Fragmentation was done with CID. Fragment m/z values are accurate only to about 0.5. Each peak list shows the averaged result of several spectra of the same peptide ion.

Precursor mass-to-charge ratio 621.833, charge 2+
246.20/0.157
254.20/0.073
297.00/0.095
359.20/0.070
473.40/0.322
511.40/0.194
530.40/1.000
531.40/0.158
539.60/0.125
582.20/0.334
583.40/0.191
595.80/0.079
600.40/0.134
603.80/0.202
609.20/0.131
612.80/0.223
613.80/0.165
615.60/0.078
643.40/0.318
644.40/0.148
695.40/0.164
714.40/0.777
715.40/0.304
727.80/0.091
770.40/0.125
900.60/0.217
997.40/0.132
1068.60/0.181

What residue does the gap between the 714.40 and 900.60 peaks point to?
The distance between the peaks is 186.20, which fits the residue mass of tryptophan (W), 186.08.

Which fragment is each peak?
246.20 (y2) | 359.20 (y3) | 473.40 (y4) | 530.40 (y5) | 643.40 (y6) | 714.40 (y7) | 900.60 (y8) | 600.40 (b6) | 770.40 (b8) | 997.40 (b10) | 1068.60 (b11) | 254.20 (b3-H2O) | 511.40 (b5-H2O) | 582.20 (b6-H2O) | 695.40 (b7-H2O) | 612.80 (precursor-H2O++) | 531.40 (y5 M+1) | 644.40 (y6 M+1) | 715.40 (y7 M+1)

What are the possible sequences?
{"EAAAWAIGNIAR": "99%"}

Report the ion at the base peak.
That peak, m/z 530.40, is y5: the last 5 residues (GNIAR), charge 1+.

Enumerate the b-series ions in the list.
b6, b8, b10 and b11.

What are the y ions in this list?
y2, y3, y4, y5, y6, y7 and y8.

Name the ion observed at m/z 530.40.
mz=530.40; ion=y5; description=the last 5 residues (GNIAR), charge 1+